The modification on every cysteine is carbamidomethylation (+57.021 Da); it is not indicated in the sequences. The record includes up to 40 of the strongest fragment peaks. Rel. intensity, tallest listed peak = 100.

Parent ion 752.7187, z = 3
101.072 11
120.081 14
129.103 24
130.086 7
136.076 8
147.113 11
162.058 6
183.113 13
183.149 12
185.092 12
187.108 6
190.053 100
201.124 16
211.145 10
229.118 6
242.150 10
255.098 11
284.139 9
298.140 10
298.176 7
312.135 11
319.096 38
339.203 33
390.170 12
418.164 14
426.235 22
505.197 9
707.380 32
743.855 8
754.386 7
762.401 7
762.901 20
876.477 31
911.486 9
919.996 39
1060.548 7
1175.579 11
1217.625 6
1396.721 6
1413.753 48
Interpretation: (+42.01)-M(+15.99)EVSPLQPVNENMQVNKIK, very likely, 90%
PTMs: acetylation on the N-terminus and oxidation on M1; Formula: C96H162N26O32S2; Calculated monoisotopic mass: 2255.1290 Da; Bond coverage: 7 of 18; Species: Homo sapiens; Stretches of unproven order: P5-Q7, P8-V9, N10-I18
Peaks accounted for:
147.113 → y1
1217.625 → y10
1413.753 → y12
707.380 → y12^2
876.477 → y15^2
919.996 → y16^2
190.053 → b1
319.096 → b2
418.164 → b3
505.197 → b4
129.103 → y1-H2O
130.086 → y1-NH3
1396.721 → y12-NH3
762.401 → y13-H2O^2
762.901 → y13-NH3^2
911.486 → y16-NH3^2
255.098 → b2-CH4SO
162.058 → a1
390.170 → a3
183.149 → int. PL-CO
185.092 → int. SP
187.108 → int. VS
201.124 → int. EV-CO
211.145 → int. PL
229.118 → int. EV
242.150 → int. LQ
298.176 → int. SPL
339.203 → int. PLQ
426.235 → int. SPLQ
101.072 → imm(Q)

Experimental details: organism=Homo sapiens. Protease for the digest: trypsin. Dissociation method: HCD.